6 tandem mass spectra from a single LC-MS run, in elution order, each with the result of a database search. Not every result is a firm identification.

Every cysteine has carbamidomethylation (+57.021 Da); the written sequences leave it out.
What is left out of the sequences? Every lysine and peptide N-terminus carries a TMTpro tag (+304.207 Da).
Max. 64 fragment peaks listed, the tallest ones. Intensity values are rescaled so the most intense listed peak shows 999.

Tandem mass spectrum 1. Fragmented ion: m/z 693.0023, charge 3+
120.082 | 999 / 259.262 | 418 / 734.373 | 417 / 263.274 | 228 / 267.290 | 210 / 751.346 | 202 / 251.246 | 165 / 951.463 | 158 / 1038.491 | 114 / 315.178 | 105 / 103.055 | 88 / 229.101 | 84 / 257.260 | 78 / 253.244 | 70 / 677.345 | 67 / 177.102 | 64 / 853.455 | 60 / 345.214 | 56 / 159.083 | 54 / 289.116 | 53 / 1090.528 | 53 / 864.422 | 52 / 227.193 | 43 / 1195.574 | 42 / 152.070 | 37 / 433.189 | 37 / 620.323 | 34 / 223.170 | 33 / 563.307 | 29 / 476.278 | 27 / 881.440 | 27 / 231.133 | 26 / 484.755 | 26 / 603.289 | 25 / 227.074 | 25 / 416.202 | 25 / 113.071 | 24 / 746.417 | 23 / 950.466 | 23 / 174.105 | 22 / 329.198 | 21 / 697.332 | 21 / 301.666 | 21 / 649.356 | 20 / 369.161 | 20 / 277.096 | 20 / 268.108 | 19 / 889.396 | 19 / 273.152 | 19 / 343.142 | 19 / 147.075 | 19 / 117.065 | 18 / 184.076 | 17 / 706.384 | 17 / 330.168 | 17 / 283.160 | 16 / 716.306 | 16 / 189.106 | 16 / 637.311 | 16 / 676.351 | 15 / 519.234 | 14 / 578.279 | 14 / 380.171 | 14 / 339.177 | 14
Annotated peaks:
637.311 → y7
751.346 → y9 +GG
864.422 → y10 +L
951.463 → y11 +S
1038.491 → y12 +S
476.278 → b3 +GGG
563.307 → b4 +S
620.323 → b5 +G
677.345 → b6 +G
734.373 → b7 +G
881.440 → b8 +F
950.466 → b9-H2O
1195.574 → b12-H2O
649.356 → a6
120.082 → imm F
Plausible peptides:
- GGGSGGGFSASSLGGGFGGGSR (confidence 99%)

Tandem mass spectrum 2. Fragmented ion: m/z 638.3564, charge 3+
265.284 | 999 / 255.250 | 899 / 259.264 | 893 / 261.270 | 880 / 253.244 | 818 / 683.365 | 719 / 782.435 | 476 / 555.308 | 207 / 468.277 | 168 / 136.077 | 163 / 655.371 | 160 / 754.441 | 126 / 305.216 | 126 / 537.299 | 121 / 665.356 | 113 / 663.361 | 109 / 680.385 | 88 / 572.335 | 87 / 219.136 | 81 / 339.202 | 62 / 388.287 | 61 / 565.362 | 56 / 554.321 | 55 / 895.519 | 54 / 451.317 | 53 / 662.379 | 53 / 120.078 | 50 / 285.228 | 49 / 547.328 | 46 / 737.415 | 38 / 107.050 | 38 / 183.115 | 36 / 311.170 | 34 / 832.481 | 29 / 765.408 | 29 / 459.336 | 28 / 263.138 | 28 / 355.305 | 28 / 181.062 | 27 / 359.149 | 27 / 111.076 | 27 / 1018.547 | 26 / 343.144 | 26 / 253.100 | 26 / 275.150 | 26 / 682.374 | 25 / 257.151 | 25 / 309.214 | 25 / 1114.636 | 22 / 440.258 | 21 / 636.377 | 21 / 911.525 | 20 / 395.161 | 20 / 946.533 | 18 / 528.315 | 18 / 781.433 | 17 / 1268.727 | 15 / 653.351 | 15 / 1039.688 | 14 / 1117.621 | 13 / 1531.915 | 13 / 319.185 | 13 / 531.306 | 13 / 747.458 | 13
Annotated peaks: -
Plausible peptides: unidentified

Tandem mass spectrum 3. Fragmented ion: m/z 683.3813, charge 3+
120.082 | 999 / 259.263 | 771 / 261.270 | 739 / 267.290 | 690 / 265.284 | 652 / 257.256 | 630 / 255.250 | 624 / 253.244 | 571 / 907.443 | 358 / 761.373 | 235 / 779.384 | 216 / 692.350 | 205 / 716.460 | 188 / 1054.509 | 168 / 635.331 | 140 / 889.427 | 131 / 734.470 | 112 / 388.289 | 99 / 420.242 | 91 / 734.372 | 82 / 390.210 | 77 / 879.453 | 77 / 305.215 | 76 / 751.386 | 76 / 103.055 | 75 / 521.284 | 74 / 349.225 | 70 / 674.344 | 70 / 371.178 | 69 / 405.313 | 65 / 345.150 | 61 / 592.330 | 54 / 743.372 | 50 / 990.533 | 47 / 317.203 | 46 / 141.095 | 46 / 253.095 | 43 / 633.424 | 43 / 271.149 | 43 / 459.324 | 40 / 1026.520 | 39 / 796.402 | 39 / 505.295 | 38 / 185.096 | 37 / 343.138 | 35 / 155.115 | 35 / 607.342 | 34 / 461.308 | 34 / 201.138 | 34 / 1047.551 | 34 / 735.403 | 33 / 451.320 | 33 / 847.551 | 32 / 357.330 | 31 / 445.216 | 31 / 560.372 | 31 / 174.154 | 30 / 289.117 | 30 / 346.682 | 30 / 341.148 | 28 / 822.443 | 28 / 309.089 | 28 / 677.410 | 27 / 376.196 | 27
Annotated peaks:
451.320 → y1 +K
633.424 → y3 +T(-18.01)V
734.470 → y4 +T
847.551 → y5 +I
420.242 → b1 +D
521.284 → b2 +T
635.331 → b3 +N
692.350 → b4 +G
779.384 → b5 +S
907.443 → b6 +Q
1054.509 → b7 +F
716.460 → y4-H2O
674.344 → b4-H2O
761.373 → b5-H2O
889.427 → b6-H2O
607.342 → a3
751.386 → a5
879.453 → a6
1026.520 → a7
120.082 → imm F
305.215 → intact tag
Plausible peptides:
- DTNGSQFFITT(-18.01)VK (confidence 80%)
- DTNGSQFFIT(-18.01)TVK (confidence 10%)
The doubt is over which residue is modified.

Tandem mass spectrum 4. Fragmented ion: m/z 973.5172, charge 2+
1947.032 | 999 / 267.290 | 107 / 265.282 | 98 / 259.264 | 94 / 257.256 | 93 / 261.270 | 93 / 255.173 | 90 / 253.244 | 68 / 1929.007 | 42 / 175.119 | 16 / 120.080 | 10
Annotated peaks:
175.119 → y1 +R
120.080 → imm F
Plausible peptides:
- INDNTATALSYGVFR (confidence 60%)

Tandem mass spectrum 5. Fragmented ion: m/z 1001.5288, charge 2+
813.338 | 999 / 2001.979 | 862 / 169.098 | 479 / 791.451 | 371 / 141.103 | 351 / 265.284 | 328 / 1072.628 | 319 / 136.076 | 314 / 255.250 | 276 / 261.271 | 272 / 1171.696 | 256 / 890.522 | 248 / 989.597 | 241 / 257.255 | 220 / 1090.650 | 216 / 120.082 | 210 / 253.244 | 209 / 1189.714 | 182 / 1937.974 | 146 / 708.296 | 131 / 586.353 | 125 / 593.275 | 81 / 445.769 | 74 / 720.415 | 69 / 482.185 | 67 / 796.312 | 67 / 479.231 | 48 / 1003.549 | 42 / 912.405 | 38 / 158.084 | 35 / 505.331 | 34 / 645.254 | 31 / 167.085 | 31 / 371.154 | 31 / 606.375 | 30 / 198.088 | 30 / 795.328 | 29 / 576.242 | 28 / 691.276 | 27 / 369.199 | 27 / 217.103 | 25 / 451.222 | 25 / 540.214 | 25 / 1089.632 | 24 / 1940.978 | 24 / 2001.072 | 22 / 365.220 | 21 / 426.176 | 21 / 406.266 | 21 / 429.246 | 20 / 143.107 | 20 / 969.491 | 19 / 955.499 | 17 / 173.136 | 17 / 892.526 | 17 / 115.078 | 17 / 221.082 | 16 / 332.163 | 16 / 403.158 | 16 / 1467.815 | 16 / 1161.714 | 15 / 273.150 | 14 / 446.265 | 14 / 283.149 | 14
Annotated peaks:
482.185 → y4
645.254 → y5 +Y
813.338 → y7 +PA
912.405 → y8 +V
406.266 → b1 +T
505.331 → b2 +V
606.375 → b3 +T
720.415 → b4 +N
791.451 → b5 +A
890.522 → b6 +V
989.597 → b7 +V
1090.650 → b8 +T
1189.714 → b9 +V
795.328 → y7-H2O
796.312 → y7-NH3
1072.628 → b8-H2O
1171.696 → b9-H2O
1161.714 → a9
141.103 → int PA-CO
169.098 → int PA
708.296 → int PAYFND
120.082 → imm F
136.076 → imm Y
Plausible peptides:
- TVTNAVVTVPAYFNDS (confidence 99%)

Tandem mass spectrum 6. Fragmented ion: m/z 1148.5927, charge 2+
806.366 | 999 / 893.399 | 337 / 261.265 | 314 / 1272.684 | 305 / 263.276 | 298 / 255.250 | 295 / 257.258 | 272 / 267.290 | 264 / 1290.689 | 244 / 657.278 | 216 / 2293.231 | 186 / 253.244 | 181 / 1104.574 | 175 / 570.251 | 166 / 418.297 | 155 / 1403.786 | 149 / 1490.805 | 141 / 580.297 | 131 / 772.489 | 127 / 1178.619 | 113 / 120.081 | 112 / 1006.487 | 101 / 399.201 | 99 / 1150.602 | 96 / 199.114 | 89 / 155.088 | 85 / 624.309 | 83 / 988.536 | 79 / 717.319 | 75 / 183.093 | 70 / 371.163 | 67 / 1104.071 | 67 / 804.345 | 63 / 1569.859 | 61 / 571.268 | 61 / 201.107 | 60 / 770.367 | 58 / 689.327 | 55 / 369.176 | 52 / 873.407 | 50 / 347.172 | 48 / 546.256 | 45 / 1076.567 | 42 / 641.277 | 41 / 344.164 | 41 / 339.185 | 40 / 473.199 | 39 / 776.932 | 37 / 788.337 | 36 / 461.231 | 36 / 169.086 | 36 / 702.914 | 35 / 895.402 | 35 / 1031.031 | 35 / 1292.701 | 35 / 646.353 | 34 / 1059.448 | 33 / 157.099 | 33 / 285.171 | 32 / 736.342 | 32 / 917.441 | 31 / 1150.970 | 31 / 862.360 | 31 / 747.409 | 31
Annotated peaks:
806.366 → y8
893.399 → y9 +S
1006.487 → y10 +L
418.297 → b1 +L
772.489 → b5
1076.567 → b8 +GCS
1290.689 → b10 +TI
1403.786 → b11 +L
1490.805 → b12 +S
347.172 → y3-H2O
1272.684 → b10-H2O
1569.859 → b13-H2O
570.251 → int PEGSAQ
120.081 → imm F
Plausible peptides:
- LPSGLGCSTILSPEGSAQFA (confidence 90%)

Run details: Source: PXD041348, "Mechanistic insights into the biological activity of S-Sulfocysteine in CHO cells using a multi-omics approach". Sample: Cricetulus griseus. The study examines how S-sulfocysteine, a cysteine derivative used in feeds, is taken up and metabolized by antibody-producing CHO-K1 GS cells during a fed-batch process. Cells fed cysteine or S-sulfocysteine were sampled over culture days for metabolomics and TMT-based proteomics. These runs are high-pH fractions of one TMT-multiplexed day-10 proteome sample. Experimental condition: run type: fraction series; strain: CHO-K1 GS; material: cells; extract: tryptic peptides, high pH reversed-phase fraction; fraction: fraction 3. Peptides were produced with trypsin as the protease. Acquired on timsTOF Pro.